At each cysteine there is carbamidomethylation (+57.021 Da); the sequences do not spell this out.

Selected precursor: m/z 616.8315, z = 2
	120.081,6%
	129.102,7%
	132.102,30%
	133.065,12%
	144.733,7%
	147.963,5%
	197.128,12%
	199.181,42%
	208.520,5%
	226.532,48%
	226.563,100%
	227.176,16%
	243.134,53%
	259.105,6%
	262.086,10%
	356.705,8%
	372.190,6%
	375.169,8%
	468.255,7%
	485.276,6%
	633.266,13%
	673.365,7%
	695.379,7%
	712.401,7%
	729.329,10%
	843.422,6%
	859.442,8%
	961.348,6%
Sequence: LLSGNLNM[Oxidation]IEL, probability 99%
Modifications: oxidation on M8 | Chemical formula: C53H93N13O18S | Mass error: +0.2 ppm | Bond coverage: 5 of 10 | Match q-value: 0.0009 | Residues the ladder does not order: S3-N5, L6-N7, I9-E10
Labelled peaks: y2-H2O+ at 243.134; a2+ at 199.181; y1+ at 132.102; b2+ at 227.176; b8+ at 859.442; LNM[Oxidation] internal at 375.169; b7-NH3+ at 695.379; b7+ at 712.401; b5+ at 485.276; SGN internal at 259.105; LSGN internal at 372.190

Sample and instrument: The sample derives from Fomitopsis pinicola. Digestion protease: trypsin. Instrument used: Orbitrap Exploris 480.